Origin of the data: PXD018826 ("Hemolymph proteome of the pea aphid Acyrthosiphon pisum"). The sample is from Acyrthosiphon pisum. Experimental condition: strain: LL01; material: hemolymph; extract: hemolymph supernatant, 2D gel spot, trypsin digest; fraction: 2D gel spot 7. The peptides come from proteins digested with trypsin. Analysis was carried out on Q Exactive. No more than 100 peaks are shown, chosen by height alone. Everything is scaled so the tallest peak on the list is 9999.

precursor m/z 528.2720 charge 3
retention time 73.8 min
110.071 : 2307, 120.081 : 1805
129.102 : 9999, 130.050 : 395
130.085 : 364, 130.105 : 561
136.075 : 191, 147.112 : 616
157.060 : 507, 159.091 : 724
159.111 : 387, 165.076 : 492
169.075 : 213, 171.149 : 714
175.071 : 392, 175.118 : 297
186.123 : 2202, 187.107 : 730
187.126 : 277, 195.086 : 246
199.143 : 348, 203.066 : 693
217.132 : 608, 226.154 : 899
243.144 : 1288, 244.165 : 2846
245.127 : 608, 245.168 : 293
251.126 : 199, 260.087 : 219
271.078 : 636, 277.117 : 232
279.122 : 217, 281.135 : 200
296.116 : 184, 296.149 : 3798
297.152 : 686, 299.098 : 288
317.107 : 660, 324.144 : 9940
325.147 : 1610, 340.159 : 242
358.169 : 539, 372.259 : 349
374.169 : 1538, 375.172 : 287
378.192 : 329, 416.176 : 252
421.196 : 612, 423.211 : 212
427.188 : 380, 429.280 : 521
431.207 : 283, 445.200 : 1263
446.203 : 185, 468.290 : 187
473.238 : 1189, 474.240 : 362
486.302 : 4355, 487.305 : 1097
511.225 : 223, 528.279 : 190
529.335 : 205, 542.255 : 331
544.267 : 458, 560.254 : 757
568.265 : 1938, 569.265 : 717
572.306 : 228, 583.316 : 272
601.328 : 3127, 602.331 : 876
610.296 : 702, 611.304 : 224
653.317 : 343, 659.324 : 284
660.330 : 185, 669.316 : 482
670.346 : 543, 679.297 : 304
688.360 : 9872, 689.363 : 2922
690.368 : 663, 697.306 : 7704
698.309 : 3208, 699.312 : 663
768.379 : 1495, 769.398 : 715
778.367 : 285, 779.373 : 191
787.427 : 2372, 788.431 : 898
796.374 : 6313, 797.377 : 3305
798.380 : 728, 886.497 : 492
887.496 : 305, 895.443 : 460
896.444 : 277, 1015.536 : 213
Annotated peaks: 147.112: y1 +K | 244.165: y2 +P | 372.259: y3 +K | 429.280: y4 +G | 486.302: y5 +G | 601.328: y6 +D | 688.360: y7 +S | 787.427: y8 +V | 886.497: y9 +V | 1015.536: y10 +E | 324.144: b2 +HW | 421.196: b3 +P | 568.265: b4 +F | 697.306: b5 +E | 796.374: b6 +V | 895.443: b7 +V | 129.102: y1-H2O | 130.085: y1-NH3 | 226.154: y2-H2O | 583.316: y6-H2O | 670.346: y7-H2O | 679.297: b5-H2O | 778.367: b6-H2O | 296.149: a2 | 669.316: a5 | 768.379: a6 | 159.111: int. VS-CO | 171.149: int. VV-CO | 175.071: int. SD-CO | 186.123: int. GK | 187.107: int. VS | 199.143: int. VV | 203.066: int. SD | 217.132: int. PF-CO | 243.144: int. GGK | 245.127: int. PF | 260.087: int. SDG | 277.117: int. FE | 317.107: int. SDGG | 358.169: int. DGGK | 374.169: int. PFE | 431.207: int. WPF | 473.238: int. PFEV | 572.306: int. PFEVV | 110.071: imm(H) | 120.081: imm(F) | 159.091: imm(W) | 130.105: y1-H2O M+1 | 187.126: int. GK M+1 | 245.168: y2 M+1 | 297.152: a2 M+1 | 325.147: b2 M+1 | 375.172: int. PFE M+1 | 474.240: int. PFEV M+1 | 487.305: y5 M+1 | 569.265: b4 M+1 | 602.331: y6 M+1 | 689.363: y7 M+1 | 690.368: y7 M+2 | 698.309: b5 M+1 | 699.312: b5 M+2 | 779.373: b6-H2O M+1 | 788.431: y8 M+1 | 797.377: b6 M+1 | 798.380: b6 M+2 | 887.496: y9 M+1 | 896.444: b7 M+1
Top hit: HWPFEVVSDGGKPK 0.99
Modified residues: none | Mass error: +0.1 ppm | Share of listed intensity explained: 90% | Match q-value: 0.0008 | From protein: Heat shock 70 kDa protein cognate 4 (A0A8R2A6W2) | Measured neutral mass: 1581.794 Da | Residues the ladder does not order: H1-W2